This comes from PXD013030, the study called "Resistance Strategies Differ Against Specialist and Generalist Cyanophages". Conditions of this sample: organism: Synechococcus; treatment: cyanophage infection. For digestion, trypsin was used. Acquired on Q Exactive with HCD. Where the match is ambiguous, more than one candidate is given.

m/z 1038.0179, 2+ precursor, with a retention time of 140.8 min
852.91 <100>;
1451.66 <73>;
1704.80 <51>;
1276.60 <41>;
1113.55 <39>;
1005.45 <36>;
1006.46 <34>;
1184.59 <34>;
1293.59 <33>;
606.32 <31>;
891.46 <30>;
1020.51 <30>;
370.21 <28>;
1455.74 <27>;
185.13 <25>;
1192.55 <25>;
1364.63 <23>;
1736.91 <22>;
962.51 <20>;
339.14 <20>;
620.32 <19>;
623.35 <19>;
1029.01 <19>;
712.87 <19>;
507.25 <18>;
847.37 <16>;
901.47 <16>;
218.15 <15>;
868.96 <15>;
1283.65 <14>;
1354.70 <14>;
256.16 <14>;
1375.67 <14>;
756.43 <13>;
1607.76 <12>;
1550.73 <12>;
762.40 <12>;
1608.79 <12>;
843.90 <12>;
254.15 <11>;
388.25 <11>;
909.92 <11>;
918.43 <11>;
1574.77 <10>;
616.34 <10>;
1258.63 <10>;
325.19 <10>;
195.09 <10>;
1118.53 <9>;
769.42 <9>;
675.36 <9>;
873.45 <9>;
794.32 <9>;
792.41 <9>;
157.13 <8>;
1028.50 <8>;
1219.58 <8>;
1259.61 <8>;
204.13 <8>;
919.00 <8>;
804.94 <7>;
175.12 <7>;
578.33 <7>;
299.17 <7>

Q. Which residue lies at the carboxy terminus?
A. It is arginine (R).

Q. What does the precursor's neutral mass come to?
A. Taking the proton mass 1.00728 off the m/z and then multiplying by 2 gives 2074.021 Da.

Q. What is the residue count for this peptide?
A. Residues: 21.

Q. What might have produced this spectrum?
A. GHGSPAITAVAPDGIDAEQLR - good, 90%

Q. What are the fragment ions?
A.
ion	m/z
y1	175.12
b2	195.09
b4	339.14
y5	616.34
b7	620.32
b9	792.41
y17 2+	868.96
b10-H2O	873.45
b10	891.46
y8	901.47
b11	962.51
precursor-H2O 2+	1029.01
y10	1113.55
y11	1184.59
y12	1283.65
y13	1354.70
y14	1455.74
y17	1736.91

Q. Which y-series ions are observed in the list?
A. y1, y5, y8, y10, y11, y12, y13, y14 and y17.